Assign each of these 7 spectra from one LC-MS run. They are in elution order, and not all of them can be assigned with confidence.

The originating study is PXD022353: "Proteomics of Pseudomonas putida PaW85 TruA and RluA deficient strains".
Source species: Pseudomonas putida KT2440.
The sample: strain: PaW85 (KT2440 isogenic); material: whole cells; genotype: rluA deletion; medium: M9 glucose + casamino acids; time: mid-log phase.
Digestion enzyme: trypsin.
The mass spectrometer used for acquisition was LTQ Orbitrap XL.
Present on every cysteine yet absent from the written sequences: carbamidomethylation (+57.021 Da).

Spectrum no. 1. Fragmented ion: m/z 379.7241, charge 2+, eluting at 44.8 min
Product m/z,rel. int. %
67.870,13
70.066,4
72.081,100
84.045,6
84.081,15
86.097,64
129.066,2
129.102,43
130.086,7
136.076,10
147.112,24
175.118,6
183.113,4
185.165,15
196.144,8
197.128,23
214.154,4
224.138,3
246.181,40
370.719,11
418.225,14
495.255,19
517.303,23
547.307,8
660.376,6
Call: QIVGDVK - 85%; other - 15%
Chemical formula: C33H59N9O11
Calculated monoisotopic mass: 757.4334 Da
Precursor error: +0.3 ppm
Explained intensity: 79%
Bond coverage: 4 of 6
Peak assignments:
* 147.11 = y1 +K
* 246.18 = y2 +V
* 418.23 = y4 +GD
* 517.30 = y5 +V
* 129.10 = y1-H2O
* 130.09 = y1-NH3
* 224.14 = b2-H2O
* 495.26 = b5-H2O
* 214.15 = a2
* 370.72 = precursor-H2O^2+
* 72.08 = imm(V)
* 84.05 = imm(Q-NH3)
* 84.08 = imm(K-NH3)
* 86.10 = imm(L/I)

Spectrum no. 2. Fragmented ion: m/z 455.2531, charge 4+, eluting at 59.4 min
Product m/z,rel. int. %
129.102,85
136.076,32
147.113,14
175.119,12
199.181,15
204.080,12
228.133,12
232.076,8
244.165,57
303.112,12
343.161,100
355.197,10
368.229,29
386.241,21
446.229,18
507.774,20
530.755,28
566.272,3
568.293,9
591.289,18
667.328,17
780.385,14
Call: KGVTVGYVHKNYVEPK - 90%
Chemical formula: C84H132N22O23
Calculated monoisotopic mass: 1816.9836 Da
Precursor error: -0.2 ppm
Explained intensity: 49%
Bond coverage: 4 of 15
Peak assignments:
* 147.11 = y1 +K
* 244.17 = y2 +P
* 507.77 = y8^2+
* 386.24 = b4
* 129.10 = y1-H2O
* 355.20 = y3-H2O
* 368.23 = b4-H2O
* 136.08 = imm(Y)

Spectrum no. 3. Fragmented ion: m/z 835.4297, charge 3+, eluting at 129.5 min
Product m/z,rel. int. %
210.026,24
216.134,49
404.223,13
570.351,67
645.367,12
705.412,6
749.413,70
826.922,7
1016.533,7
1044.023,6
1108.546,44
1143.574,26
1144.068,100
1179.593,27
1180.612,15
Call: not identified

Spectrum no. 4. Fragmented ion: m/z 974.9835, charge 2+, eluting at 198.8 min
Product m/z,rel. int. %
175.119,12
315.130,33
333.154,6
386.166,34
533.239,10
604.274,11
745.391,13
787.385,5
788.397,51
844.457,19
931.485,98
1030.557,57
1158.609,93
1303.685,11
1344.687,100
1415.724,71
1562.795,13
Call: no confident match

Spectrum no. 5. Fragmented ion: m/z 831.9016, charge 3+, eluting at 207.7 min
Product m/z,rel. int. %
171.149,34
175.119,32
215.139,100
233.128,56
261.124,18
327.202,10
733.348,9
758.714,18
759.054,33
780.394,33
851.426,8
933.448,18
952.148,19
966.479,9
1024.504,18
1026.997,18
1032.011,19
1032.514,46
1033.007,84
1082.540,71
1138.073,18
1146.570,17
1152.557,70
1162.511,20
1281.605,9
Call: unassigned

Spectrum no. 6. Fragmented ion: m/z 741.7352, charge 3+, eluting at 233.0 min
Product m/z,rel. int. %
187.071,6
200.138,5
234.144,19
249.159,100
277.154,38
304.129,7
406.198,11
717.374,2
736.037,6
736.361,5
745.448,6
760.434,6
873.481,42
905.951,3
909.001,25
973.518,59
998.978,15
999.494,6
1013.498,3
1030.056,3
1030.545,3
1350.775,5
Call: not identified

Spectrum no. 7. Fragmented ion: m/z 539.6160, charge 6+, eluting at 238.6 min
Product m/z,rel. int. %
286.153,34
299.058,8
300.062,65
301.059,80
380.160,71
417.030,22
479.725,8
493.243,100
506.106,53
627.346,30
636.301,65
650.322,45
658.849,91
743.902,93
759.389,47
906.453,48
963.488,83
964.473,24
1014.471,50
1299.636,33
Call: unknown